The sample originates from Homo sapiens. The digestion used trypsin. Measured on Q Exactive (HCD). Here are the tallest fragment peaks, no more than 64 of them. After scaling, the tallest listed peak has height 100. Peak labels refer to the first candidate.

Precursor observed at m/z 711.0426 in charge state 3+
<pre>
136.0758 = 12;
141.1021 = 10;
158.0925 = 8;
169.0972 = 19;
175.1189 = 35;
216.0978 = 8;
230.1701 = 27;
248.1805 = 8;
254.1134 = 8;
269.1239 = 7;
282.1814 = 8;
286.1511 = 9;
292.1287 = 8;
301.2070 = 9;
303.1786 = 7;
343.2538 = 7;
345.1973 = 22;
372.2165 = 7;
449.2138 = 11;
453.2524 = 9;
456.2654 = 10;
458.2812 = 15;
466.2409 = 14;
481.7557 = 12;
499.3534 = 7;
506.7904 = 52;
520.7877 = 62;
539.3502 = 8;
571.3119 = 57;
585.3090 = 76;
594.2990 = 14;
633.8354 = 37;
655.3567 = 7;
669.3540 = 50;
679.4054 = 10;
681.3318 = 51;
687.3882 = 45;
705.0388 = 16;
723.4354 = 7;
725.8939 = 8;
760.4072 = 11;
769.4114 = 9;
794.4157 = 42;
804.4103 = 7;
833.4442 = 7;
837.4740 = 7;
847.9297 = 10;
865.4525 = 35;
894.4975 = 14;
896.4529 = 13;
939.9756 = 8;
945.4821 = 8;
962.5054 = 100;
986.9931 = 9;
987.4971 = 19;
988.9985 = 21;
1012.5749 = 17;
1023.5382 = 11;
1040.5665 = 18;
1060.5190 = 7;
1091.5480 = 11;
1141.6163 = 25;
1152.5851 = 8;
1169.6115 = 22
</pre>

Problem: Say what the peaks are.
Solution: 175.1189 (y1 +R) | 303.1786 (y2 +Q) | 466.2409 (y3 +Y) | 594.2990 (y4 +Q) | 681.3318 (y5 +S) | 794.4157 (y6 +L) | 865.4525 (y7 +A) | 962.5054 (y8 +P) | 481.7557 (y8^2) | 1091.5480 (y9 +E) | 343.2538 (b1 +[TMT6plex]-L) | 499.3534 (b2 +R) | 456.2654 (b8^2) | 1040.5665 (b9 +E) | 520.7877 (b9^2) | 1169.6115 (b10 +E) | 585.3090 (b10^2) | 633.8354 (b11^2 +P) | 669.3540 (b12^2 +A) | 725.8939 (b13^2 +L) | 769.4114 (b14^2 +S) | 833.4442 (b15^2 +Q) | 158.0925 (y1-NH3) | 286.1511 (y2-NH3) | 449.2138 (y3-NH3) | 945.4821 (y8-NH3) | 539.3502 (b3-NH3) | 723.4354 (b5-NH3) | 837.4740 (b7-NH3) | 894.4975 (b8-NH3) | 1023.5382 (b9-NH3) | 1152.5851 (b10-NH3) | 760.4072 (b14-H2O^2) | 1012.5749 (a9) | 1141.6163 (a10) | 705.0388 (parent-H2O^3) | 141.1021 (internal-PA-CO) | 169.0972 (internal-PA) | 216.0978 (internal-SQ) | 282.1814 (internal-PAL) | 292.1287 (internal-QY) | 136.0758 (immonium Y) | 230.1701 (tag ion)

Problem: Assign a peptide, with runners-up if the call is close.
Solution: [TMT6plex]-LRGPSGGGEEPALSQYQR [confident]

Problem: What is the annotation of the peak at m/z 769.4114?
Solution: The m/z 769.4114 peak is b14^2, meaning the first 14 residues (LRGPSGGGEEPALS), charge 2+.